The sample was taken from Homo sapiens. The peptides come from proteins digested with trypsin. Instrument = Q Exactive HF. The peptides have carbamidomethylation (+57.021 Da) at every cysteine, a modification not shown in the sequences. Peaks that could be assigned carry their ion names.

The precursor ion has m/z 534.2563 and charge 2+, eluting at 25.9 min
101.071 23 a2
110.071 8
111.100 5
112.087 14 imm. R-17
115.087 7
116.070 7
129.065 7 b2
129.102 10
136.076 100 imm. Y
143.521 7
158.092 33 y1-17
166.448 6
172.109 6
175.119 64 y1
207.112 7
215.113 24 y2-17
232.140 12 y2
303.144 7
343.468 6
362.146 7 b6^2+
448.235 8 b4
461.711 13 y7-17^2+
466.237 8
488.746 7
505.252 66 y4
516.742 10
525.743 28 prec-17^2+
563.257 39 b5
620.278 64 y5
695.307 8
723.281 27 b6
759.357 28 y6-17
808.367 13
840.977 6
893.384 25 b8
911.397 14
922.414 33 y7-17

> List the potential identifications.
GAYRDCLGR 99%

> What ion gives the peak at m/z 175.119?
The peak at m/z 175.119 is assigned to y1, which represents the last residue (R), charge 1+.

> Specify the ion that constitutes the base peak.
That's imm. Y at m/z 136.076, in other words the immonium ion of tyrosine.

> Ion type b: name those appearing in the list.
b2, b4, b5, b6 and b8.